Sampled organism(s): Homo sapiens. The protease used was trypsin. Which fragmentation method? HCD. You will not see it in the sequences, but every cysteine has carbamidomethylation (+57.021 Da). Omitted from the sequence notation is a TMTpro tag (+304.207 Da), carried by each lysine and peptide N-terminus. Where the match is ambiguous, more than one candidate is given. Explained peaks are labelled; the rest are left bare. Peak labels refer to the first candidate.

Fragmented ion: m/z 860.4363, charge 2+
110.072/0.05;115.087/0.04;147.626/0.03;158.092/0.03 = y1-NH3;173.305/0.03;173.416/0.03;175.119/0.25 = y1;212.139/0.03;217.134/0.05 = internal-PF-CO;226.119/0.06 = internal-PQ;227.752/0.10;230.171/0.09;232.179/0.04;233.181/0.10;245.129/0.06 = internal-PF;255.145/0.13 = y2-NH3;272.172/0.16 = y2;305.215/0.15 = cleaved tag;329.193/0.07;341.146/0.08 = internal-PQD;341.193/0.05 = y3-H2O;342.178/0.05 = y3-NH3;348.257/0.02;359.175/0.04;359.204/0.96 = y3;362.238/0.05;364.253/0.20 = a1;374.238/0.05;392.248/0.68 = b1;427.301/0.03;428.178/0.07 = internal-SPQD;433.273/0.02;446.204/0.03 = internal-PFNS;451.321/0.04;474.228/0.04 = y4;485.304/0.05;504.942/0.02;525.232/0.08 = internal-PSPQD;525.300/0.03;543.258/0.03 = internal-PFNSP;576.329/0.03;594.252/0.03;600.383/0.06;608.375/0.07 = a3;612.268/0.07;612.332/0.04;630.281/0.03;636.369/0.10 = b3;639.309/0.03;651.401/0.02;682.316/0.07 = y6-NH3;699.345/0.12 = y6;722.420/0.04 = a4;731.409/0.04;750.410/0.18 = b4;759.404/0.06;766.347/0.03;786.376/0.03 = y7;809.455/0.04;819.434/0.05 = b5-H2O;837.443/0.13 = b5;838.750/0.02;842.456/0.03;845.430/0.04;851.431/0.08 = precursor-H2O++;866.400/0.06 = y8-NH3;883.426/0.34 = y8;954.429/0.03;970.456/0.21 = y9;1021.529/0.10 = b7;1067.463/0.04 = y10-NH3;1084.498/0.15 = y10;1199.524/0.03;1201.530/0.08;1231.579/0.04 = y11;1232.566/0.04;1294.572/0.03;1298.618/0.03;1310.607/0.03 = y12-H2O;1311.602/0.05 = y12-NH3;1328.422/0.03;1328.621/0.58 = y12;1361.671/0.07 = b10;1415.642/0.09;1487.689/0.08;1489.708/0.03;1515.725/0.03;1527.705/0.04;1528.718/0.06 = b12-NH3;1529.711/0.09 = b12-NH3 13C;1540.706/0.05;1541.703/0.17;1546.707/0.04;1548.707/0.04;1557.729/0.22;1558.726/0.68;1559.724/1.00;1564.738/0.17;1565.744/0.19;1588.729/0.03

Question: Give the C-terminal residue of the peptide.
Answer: That is arginine (R).

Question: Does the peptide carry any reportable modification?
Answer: No, there is none to report.

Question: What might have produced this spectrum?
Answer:
1) SPFNSPSPQDSPR, 99%